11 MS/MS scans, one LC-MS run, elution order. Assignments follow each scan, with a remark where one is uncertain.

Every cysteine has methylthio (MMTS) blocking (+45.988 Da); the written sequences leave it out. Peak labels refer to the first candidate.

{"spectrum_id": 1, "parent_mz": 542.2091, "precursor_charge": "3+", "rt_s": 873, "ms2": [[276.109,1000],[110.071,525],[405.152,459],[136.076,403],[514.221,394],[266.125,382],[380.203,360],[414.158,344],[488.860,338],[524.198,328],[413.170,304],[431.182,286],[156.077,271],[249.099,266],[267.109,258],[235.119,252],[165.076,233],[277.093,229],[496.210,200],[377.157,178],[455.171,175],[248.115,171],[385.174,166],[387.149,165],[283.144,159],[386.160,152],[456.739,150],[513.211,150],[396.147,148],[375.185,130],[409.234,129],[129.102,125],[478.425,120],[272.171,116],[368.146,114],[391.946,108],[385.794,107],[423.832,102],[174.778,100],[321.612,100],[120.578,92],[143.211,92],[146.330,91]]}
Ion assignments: -
Peptide: none found

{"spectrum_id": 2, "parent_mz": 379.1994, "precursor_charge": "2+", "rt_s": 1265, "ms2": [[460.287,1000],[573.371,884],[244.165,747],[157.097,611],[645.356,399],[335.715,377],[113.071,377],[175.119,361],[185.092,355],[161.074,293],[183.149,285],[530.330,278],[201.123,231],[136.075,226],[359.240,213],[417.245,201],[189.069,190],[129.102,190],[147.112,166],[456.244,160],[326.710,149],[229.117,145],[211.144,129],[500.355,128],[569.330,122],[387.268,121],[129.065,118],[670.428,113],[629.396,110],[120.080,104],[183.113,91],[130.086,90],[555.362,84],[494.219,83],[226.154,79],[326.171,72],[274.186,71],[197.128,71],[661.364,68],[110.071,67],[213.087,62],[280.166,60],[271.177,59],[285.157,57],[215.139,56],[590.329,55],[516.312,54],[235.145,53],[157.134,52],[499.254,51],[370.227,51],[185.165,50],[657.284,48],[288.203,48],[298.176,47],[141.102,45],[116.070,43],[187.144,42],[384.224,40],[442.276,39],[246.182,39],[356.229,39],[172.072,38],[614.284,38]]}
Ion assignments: 147.112 = y1, 244.165 = y2, 456.244 = y4, 569.330 = y5, 189.069 = b2, 129.102 = y1-18, 130.086 = y1-17, 226.154 = y2-18, 161.074 = a2
Peptide: GMLPDPK
Assignment confidence: toss-up, 60%

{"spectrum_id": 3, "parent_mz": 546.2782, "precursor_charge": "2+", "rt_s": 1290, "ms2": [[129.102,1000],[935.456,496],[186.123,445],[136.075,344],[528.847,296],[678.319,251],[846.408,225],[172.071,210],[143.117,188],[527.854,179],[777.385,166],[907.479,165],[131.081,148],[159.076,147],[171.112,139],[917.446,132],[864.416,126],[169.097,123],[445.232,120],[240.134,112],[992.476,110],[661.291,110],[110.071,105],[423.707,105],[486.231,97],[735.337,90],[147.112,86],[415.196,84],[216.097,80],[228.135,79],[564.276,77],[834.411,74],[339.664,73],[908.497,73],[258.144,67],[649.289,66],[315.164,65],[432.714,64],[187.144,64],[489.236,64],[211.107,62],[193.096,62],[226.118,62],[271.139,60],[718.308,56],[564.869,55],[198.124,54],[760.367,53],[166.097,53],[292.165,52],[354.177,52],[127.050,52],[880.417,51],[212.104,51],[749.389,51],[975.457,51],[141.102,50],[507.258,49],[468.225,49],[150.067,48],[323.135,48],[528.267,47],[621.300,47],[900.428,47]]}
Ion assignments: 735.337 = y7, 834.411 = y8, 935.456 = y9, 992.476 = y10, 258.144 = b3, 846.408 = b9, 917.446 = b10, 718.308 = y7-17, 975.457 = y10-17, 240.134 = b3-18, 129.102 = a2
Peptide: VGTVTM[+15.9949]GPSAR
Assignment confidence: likely, 65%

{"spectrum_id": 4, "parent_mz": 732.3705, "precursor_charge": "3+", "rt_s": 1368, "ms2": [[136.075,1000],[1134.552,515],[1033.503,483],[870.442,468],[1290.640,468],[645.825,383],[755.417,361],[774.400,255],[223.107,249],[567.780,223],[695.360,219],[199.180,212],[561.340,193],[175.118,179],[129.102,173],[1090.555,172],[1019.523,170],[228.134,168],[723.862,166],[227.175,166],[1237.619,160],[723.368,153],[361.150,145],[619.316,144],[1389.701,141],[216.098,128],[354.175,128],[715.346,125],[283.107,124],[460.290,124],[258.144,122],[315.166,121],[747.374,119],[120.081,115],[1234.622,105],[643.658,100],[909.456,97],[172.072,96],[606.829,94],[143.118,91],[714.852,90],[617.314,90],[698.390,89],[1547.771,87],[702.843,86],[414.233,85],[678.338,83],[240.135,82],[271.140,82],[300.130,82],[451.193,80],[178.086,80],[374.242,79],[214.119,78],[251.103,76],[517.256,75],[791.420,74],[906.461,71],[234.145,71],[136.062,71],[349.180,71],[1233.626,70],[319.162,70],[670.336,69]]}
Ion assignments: -
Peptide: unidentified

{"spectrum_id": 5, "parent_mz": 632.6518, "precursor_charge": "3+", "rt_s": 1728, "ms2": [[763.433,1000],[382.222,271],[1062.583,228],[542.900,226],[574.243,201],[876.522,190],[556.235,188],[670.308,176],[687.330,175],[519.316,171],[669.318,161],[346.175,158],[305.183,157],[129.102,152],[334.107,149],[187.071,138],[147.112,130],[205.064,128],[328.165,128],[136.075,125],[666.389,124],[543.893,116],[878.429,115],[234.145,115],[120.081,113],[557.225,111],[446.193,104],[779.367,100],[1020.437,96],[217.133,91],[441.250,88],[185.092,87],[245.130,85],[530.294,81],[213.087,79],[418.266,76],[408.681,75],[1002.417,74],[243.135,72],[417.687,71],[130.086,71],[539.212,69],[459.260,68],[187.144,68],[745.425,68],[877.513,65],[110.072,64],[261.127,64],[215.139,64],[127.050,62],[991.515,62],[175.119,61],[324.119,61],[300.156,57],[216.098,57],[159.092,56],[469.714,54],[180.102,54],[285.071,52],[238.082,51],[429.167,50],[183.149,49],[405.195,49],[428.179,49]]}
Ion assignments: 147.112 = y1, 234.145 = y2, 305.183 = y3, 418.266 = y4, 519.316 = y5, 666.389 = y6, 763.433 = y7, 382.222 = y7(2+), 876.522 = y8, 1062.583 = y10, 446.193 = b4, 574.243 = b5, 687.330 = b6, 1020.437 = b9, 129.102 = y1-18, 130.086 = y1-17, 745.425 = y7-18, 213.087 = b2-17, 428.179 = b4-18, 429.167 = b4-17, 556.235 = b5-18, 557.225 = b5-17, 669.318 = b6-18, 670.308 = b6-17, 1002.417 = b9-18, 187.071 = int GE, 187.144 = int TI-28, 205.064 = int M[+15.9949]G, 215.139 = int TI, 216.098 = int SQ, 217.133 = int PF-28, 243.135 = int EL, 245.130 = int PF, 261.127 = int IM[+15.9949], 300.156 = int GEL, 328.165 = int PFT-18, 334.107 = int M[+15.9949]GE, 346.175 = int PFT, 459.260 = int LPFT, 530.294 = int PFTIA, 120.081 = immonium F
Peptide: QTESQIM[+15.9949]GELPFTIASK
Assignment confidence: near certain, 99%
Protein: LINE-1 retrotransposable element ORF2 protein (O00370) | Taxon: Homo sapiens

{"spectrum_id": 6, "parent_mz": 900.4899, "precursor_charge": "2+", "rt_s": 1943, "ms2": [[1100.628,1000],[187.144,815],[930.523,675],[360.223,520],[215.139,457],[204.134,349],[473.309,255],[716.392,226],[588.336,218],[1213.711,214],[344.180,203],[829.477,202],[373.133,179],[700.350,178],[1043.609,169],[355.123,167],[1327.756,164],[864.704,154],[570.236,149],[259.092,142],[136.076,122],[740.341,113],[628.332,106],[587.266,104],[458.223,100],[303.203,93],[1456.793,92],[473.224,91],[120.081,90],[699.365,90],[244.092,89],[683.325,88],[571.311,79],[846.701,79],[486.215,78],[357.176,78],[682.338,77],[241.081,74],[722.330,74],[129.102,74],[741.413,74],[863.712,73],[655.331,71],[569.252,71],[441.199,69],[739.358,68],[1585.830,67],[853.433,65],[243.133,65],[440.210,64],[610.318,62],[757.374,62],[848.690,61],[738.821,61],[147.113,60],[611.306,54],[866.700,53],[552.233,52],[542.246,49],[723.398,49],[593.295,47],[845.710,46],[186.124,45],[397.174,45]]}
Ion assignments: 147.113 = y1, 204.134 = y2, 303.203 = y3, 360.223 = y4, 473.309 = y5, 588.336 = y6, 716.392 = y7, 829.477 = y8, 930.523 = y9, 1043.609 = y10, 1100.628 = y11, 1213.711 = y12, 1327.756 = y13, 1456.793 = y14, 1585.830 = y15, 215.139 = b2, 344.180 = b3, 473.224 = b4, 587.266 = b5, 700.350 = b6, 757.374 = b7, 129.102 = y1-18, 186.124 = y2-18, 571.311 = y6-17, 699.365 = y7-17, 569.252 = b5-18, 570.236 = b5-17, 682.338 = b6-18, 683.325 = b6-17, 739.358 = b7-18, 740.341 = b7-17, 853.433 = b8-17, 187.144 = a2, 241.081 = int EE-18, 243.133 = int LE, 244.092 = int EN, 259.092 = int EE, 355.123 = int EEN-18, 357.176 = int ENL, 373.133 = int EEN, 458.223 = int TIQD, 486.215 = int LEEN
Peptide: TLEENLGITIQDIGVGK
Assignment confidence: near certain, 99%
Protein: LINE-1 retrotransposable element ORF2 protein (O00370) | Taxon: Homo sapiens

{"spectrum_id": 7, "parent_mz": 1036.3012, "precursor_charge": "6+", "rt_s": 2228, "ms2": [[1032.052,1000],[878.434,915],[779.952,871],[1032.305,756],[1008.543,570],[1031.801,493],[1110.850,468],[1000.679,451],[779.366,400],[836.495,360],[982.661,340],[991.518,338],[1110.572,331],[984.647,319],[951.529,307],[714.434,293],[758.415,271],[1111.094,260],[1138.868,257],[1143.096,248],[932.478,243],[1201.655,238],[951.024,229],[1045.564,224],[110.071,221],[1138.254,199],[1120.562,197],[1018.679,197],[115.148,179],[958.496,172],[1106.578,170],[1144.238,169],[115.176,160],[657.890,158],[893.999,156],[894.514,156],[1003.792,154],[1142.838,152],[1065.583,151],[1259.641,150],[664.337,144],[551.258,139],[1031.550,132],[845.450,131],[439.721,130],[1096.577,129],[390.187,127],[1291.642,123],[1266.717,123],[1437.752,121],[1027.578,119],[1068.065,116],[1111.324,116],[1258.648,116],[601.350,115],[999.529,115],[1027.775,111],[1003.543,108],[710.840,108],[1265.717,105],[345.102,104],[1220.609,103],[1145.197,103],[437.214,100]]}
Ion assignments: -
Peptide: unknown

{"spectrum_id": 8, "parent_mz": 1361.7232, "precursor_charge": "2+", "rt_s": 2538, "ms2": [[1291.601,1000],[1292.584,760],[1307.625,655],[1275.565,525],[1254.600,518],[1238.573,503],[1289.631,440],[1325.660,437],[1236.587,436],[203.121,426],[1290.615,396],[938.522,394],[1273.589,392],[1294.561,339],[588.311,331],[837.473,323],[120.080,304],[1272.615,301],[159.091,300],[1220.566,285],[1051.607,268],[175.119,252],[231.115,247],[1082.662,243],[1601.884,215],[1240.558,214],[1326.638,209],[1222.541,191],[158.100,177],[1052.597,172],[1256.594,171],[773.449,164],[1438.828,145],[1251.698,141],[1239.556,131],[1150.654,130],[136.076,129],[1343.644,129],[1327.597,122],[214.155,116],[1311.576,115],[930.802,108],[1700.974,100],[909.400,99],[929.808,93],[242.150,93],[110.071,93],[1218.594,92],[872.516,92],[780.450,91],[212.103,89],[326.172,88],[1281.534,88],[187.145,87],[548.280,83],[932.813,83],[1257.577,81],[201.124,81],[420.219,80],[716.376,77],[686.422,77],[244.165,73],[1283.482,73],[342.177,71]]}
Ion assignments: 686.422 = y6, 773.449 = y7, 872.516 = y8, 1082.662 = y10, 1438.828 = y13, 1601.884 = y14, 1700.974 = y15, 201.124 = b2, 909.400 = b8, 120.080 = immonium F, 136.076 = immonium Y
Peptide: LSLFADDM[+15.9949]IVYLENPIVSAQNLLK
Assignment confidence: very likely, 90%
Protein: LINE-1 retrotransposable element ORF2 protein (O00370) | Taxon: Homo sapiens

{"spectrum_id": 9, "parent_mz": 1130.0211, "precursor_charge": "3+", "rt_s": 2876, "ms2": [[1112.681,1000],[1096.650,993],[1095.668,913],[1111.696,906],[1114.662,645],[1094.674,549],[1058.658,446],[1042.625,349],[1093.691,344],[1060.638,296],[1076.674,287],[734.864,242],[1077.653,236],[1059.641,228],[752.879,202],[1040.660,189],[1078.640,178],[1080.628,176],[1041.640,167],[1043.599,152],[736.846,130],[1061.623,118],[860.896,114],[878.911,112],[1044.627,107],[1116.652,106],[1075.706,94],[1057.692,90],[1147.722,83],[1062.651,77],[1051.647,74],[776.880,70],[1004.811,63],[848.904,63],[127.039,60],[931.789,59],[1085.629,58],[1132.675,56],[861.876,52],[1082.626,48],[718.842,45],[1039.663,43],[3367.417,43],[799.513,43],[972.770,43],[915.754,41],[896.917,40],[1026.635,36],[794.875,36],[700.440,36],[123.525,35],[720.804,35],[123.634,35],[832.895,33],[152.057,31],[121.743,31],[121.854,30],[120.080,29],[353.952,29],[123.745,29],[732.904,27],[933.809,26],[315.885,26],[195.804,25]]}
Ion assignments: -
Peptide: not identified

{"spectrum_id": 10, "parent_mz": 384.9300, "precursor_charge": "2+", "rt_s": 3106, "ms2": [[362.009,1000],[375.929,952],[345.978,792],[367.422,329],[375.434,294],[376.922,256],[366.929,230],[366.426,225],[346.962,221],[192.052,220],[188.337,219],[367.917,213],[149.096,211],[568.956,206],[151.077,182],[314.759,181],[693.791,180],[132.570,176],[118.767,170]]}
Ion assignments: -
Peptide: no peptide assigned

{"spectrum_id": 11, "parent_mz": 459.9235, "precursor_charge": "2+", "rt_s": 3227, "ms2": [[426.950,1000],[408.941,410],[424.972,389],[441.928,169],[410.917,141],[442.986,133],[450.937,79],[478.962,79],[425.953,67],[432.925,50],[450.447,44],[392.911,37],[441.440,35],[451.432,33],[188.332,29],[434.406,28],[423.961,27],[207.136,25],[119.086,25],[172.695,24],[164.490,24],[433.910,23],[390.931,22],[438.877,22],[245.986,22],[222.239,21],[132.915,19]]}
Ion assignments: -
Peptide: not identified

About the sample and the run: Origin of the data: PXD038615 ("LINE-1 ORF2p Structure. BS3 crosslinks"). The biological source of the sample is Homo sapiens. Purified recombinant human LINE-1 ORF2p was cross-linked with the reagent BS3 to obtain distance restraints for structural modelling. Full-length ORF2p was cross-linked at different BS3 amounts or times. Recombinant full-length ORF2p (expressed in Sf9 insect cells) cross-linked with BS3, digested, analysed by LC-MS/MS on an Orbitrap Exploris 480 for cross-link identification. The sample: material: purified full-length ORF2p protein; treatment: BS3 cross-linker. For digestion, trypsin was used. Data were collected with HCD fragmentation on Orbitrap Exploris 480.